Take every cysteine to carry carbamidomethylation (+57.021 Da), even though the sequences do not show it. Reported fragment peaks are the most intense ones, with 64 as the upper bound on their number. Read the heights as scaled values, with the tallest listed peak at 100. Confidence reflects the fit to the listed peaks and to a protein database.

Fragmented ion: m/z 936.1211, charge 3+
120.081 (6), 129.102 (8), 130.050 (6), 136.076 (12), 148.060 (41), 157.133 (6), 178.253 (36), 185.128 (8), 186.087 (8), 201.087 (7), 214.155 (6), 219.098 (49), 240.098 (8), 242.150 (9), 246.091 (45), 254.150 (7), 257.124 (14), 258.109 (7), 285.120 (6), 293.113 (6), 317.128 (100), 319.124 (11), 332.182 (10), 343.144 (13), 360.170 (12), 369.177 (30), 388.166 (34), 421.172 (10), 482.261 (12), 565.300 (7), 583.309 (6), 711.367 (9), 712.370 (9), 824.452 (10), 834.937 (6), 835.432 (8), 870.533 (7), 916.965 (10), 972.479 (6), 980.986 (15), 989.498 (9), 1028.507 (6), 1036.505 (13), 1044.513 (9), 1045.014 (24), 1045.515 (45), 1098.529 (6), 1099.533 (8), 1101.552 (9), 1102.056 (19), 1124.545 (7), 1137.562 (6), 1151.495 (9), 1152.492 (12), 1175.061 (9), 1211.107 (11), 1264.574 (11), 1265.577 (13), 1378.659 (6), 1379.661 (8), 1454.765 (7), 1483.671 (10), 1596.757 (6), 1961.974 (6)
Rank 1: MNAAPGVDLTQLLNNMRSQYEQLAE
Chance of being right: 0.90
Calculated mass: 2805.3426 Da; Mass error: -0.4 ppm; Backbone bonds with an ion: 7 of 24; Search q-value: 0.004; From protein: Keratin, type I cytoskeletal 10 (KRT10, P13645); Precursor neutral mass: 2805.341 Da
Peak assignments:
130.050  y1-H2O
136.076  imm(Y)
148.060  y1
201.087  y2-H2O
219.098  y2
246.091  b2
254.150  int. PGV
257.124  int. NAA
317.128  b3
332.182  y3
360.170  a4
369.177  int. PGVD
388.166  b4
421.172  int. QYE
482.261  int. PGVDL
583.309  int. PGVDLT
1098.529  b11
1099.533  b11 iso1
1124.545  y19-NH3^2

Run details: The material is from Homo sapiens. Proteolysis was carried out with Glu-C. Note that the data were acquired on Orbitrap Fusion Lumos with HCD fragmentation.